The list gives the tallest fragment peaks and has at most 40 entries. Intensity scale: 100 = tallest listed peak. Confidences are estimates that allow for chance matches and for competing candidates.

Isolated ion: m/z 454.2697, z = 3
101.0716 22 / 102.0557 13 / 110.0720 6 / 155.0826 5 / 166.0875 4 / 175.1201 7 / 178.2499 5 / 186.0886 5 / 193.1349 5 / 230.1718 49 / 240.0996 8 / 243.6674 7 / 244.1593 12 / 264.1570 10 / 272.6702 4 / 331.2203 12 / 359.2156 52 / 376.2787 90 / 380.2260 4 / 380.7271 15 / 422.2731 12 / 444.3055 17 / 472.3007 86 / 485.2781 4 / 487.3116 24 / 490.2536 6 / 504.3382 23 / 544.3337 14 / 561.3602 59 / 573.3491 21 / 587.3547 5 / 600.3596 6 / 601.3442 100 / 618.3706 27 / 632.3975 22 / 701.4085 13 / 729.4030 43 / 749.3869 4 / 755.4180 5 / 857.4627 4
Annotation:
- 376.2787: y1+
- 504.3382: y2+
- 561.3602: y3+
- 632.3975: y4+
- 359.2156: b1+
- 472.3007: b2+
- 601.3442: b3+
- 729.4030: b4+
- 857.4627: b6+
- 487.3116: y2-NH3+
- 244.1593: y2-NH3++
- 544.3337: y3-NH3+
- 272.6702: y3-NH3++
- 331.2203: a1+
- 444.3055: a2+
- 573.3491: a3+
- 701.4085: a4+
- 186.0886: int. GQ
- 101.0716: Q immonium
- 102.0557: E immonium
- 230.1718: tag ion
Hits: {"[TMT6plex]-ELEQAGQK[TMT6plex]": "99%"}
Modifications: a TMT 6/10/11-plex tag on the N-terminus and a TMT 6/10/11-plex tag on K8; Error: +8.0 ppm; Explained intensity: 83%; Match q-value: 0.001; Protein: Efflux transporter, RND family, MFP subunit (Dhaf_1550, B8FP75); Location: 167-174; Species: Desulfitobacterium hafniense; Observed mass: 1359.787 Da

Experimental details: Taxonomy: Desulfitobacterium hafniense DCB-2. Conditions of this sample: strain: DCB-2; material: cells; extract: OFF-Gel peptide fraction; fraction: 02. Proteins were subjected to digestion with trypsin. Tandem mass spectra were obtained on Orbitrap Fusion Lumos by means of HCD fragmentation.